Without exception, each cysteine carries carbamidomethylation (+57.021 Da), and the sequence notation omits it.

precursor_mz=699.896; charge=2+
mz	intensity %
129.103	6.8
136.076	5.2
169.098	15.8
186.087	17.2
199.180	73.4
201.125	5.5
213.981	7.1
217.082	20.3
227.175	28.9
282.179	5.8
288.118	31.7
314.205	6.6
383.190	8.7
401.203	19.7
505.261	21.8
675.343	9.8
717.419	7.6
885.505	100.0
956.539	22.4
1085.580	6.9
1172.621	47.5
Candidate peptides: {"LLSEAPALVEQTK": 0.99}
Molecular formula: C62H107N15O21 | Share of listed intensity explained: 90% | Stretches of unproven order: P6-A7, L8-V9, E10-K13
Fragment assignments: 129.103 = y1-18, 169.098 = int AP, 199.180 = a2, 201.125 = int LS, 217.082 = int SE, 227.175 = b2, 282.179 = int PAL, 288.118 = int SEA, 314.205 = b3, 401.203 = int LSEA, 505.261 = y4, 717.419 = y6, 885.505 = y8, 956.539 = y9, 1085.580 = y10, 1172.621 = y11

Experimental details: Species sampled: Microbacterium sp. Conditions of this sample: strain: HG3. The digesting enzyme was trypsin. The mass spectrometer was Q Exactive HF.